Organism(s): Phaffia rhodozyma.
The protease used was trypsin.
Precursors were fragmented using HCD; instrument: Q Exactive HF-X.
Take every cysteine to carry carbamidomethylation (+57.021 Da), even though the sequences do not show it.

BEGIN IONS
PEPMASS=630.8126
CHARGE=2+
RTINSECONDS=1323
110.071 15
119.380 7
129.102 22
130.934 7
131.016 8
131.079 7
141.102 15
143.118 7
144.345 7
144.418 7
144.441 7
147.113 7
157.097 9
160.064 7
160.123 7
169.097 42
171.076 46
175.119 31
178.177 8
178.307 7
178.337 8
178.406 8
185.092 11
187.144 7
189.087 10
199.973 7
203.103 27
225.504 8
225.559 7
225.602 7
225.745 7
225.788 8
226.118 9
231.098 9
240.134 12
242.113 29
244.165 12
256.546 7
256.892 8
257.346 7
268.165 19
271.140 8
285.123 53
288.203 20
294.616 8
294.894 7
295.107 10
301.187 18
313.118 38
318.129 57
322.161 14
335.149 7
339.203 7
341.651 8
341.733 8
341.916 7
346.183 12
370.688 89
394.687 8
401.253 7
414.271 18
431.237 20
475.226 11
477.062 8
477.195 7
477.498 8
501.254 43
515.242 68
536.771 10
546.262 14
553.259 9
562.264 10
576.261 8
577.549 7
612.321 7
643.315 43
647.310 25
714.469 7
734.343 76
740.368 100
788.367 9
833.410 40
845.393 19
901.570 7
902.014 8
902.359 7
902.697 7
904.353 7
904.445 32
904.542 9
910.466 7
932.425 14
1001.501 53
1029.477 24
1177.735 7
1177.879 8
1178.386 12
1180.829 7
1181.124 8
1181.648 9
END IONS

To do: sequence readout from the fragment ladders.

From precursor m/z 630.8126 and charge 2+, the neutral mass comes to 1259.611 Da.

y series, read from the C-terminus, beginning at water plus a proton (19.018):
y1 175.119: +156.101 = R
y ion 346.183: +171.064 = a gap that may be G + N (this step gives no order)
y ion 475.226: +129.043 = E
y ion 546.262: +71.036 = A
y ion 647.310: +101.048 = T
y ion 734.343: +87.033 = S
y ion 833.410: +99.067 = V
y ion 904.445: +71.035 = A
y ion 1001.501: +97.056 = P
Step from the final y ion to the whole peptide (MH+): 259.12 = a gap that may be C(+57.02) + V, or K + M, or M + Q (this step gives no order)

The b-ion series, read from the N-terminus, with a start of 1.007 (one proton):
b2 189.087: +188.080 = a gap that may be G + M, or S + T (this step gives no order)
b ion 1029.477: +840.390 = an unassigned stretch
Subtracting water and the last b ion from MH+: 213.13 = a gap that may be G + R, or N + V (this step gives no order)

b 189.087 plus y 1001.501 differs from the neutral mass plus two protons by 71.04 = A
b 1029.477 plus y 346.183 differs from the neutral mass plus two protons by 114.03 = a gap consistent with N, or G + G
b 1029.477 plus y 175.119 differs from the neutral mass plus two protons by 57.03 = G

That gives <188.080>APAVSTAE<114.03>GR; these steps do not settle the rest.

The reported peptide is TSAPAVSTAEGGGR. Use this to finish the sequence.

188.080: TS, 188.080 by calculation
114.03: GG, 114.043 by calculation
The whole peptide comes to 1259.611 Da, against 1259.611 measured.

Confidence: 99%
What each peak is:
y_1 175.119
y_4 346.183
y_5 475.226
y_6 546.262
y_7 647.310
y_8 734.343
y_9 833.410
y_10 904.445
y_11 1001.501
y_11++ 501.254
y_12++ 536.771
b_2 189.087
b_12 1029.477
b_2-H2O 171.076
b_3-H2O 242.113
int(APA) 240.134
int(PAV) 268.165
int(APAV) 339.203